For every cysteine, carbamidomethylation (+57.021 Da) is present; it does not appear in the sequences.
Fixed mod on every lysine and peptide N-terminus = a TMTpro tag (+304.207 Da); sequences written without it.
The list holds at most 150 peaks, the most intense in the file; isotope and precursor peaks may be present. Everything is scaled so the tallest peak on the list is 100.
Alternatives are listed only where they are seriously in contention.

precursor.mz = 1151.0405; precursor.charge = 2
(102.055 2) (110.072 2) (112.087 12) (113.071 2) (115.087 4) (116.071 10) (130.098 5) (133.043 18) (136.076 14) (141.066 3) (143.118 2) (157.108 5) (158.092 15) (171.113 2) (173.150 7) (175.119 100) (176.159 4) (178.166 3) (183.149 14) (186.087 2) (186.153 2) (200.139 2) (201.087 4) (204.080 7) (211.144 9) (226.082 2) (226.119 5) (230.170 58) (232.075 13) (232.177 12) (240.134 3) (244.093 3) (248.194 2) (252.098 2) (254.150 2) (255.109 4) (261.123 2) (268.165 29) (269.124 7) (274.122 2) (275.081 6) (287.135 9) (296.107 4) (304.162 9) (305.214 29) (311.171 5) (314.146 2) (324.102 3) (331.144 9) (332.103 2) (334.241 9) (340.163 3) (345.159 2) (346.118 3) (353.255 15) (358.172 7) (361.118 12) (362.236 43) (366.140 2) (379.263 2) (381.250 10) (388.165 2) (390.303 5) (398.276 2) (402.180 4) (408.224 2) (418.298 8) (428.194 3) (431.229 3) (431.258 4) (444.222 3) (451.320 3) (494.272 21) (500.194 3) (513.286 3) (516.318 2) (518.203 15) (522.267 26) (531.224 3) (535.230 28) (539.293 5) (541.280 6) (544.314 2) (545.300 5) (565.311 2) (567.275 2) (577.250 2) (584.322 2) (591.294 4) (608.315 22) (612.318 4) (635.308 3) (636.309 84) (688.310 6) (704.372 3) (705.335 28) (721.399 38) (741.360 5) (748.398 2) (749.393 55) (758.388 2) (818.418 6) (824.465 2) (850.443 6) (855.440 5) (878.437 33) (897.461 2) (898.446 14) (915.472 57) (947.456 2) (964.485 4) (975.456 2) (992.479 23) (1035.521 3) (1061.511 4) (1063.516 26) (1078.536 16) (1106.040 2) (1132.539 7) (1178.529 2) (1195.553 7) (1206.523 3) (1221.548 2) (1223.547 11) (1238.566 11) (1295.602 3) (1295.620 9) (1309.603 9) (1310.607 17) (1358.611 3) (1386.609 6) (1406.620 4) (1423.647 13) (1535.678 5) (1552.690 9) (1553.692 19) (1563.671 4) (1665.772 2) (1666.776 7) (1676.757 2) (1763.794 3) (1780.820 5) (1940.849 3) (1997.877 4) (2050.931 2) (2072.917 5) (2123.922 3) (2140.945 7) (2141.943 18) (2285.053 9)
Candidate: GCNIENACYPLGICAER [near certain]
Modifications: only the fixed ones | Precursor mass error: -0.3 ppm | Matched intensity: 73% | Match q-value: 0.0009 | From protein: Cytidine deaminase (CDA, P32320) | Taxon: Homo sapiens
Peak identities: immonium E 102.055, immonium R-NH3 112.087, immonium C(cam) 133.043, immonium Y 136.076, int LG-CO 143.118, y1-H2O 157.108, y1-NH3 158.092, int LG 171.113, y1 175.119, int PL-CO 183.149, int NA 186.087, int AE 201.087, int AC-CO 204.080, int PL 211.144, int EN-H2O 226.082, int AC 232.075, int EN 244.093, int YP 261.123, int PLG 268.165, int IC 274.122, int CN 275.081, y2-NH3 287.135, int CY-CO 296.107, y2 304.162, cleaved tag 305.214, int CY 324.102, int GIC 331.144, a1 334.241, int ICA 345.159, int NAC 346.118, y3-NH3 358.172, int CAE 361.118, b1 362.236, int PLGI 381.250, int CNI 388.165, int GICA 402.180, int YPLG 431.229, a2 494.272, y4-NH3 518.203, b2 522.267, y4 535.230, int PLGIC 541.280, a3 608.315, int PLGICA 612.318, b3 636.309, y6-NH3 688.310, y6 705.335, a4 721.399, b4 749.393, y7 818.418, a5 850.443, b5 878.437, y8-H2O 897.461, y8-NH3 898.446, y8 915.472, a6 964.485, b6-NH3 975.456, b6 992.479, a7 1035.521, y9-NH3 1061.511, b7 1063.516, y9 1078.536, a8 1195.553, b8-NH3 1206.523, y10-NH3 1221.548, b8 1223.547, y10 1238.566, y11 1309.603, a9 1358.611, b9 1386.609, y12-NH3 1406.620, y12 1423.647, y13 1552.690, y14 1665.772

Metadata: Taxonomy: Homo sapiens. Sample conditions: strain: HepaRG. The digest was prepared with trypsin.